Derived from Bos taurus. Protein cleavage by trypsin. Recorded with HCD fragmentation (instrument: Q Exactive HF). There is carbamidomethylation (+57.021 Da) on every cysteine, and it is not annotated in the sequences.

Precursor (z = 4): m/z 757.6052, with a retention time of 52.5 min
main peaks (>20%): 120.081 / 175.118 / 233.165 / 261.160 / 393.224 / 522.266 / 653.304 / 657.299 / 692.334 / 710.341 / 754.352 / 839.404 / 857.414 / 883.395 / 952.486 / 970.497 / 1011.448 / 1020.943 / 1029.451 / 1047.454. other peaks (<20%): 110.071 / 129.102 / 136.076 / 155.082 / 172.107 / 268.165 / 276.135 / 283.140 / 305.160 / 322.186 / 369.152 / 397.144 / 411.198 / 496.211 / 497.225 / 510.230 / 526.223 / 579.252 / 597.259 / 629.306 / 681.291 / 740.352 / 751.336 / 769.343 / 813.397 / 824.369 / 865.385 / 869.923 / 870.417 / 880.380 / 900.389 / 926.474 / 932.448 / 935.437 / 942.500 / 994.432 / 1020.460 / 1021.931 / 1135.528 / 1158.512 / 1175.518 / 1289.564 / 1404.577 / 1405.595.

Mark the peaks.
175.12 y1, 322.19 y2, 393.22 y3, 522.27 y4, 653.30 y5, 754.35 y6, 883.40 y7, 1011.45 y8, 1158.51 y9, 1289.56 y10, 1404.58 y11, 824.37 y13^2+, 1029.45 y17^2+, 261.16 b2, 657.30 b6, 857.41 b8, 970.50 b9, 869.92 b16^2+, 935.44 b17^2+, 305.16 y2-NH3, 865.39 y7-H2O, 994.43 y8-NH3, 497.23 y8-H2O^2+, 1020.46 y17-H2O^2+, 1020.94 y17-NH3^2+, 839.40 b8-H2O, 952.49 b9-H2O, 233.17 a2, 629.31 a6, 942.50 a9, 155.08 PG internal, 268.17 IPG internal, 276.14 FQ internal, 283.14 PGQ internal, 397.14 SN(deam)GH internal, 411.20 PGQQ internal, 526.22 PGQQD internal, 110.07 Imm-H, 120.08 Imm-F

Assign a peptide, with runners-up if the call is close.
FLSN(deam)GHVTIPGQQDKDMFQETMEAFR
Est. probability: 95%

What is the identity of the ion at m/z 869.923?
Identity of m/z 869.923: b16^2+ - the first 16 residues (FLSNGHVTIPGQQDKD), charge 2+.

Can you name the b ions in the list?
b2, b6, b8, b9, b16 and b17.

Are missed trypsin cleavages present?
Count: 1. Location: after K15.

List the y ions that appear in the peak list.
y1, y2, y3, y4, y5, y6, y7, y8, y9, y10, y11, y13 and y17.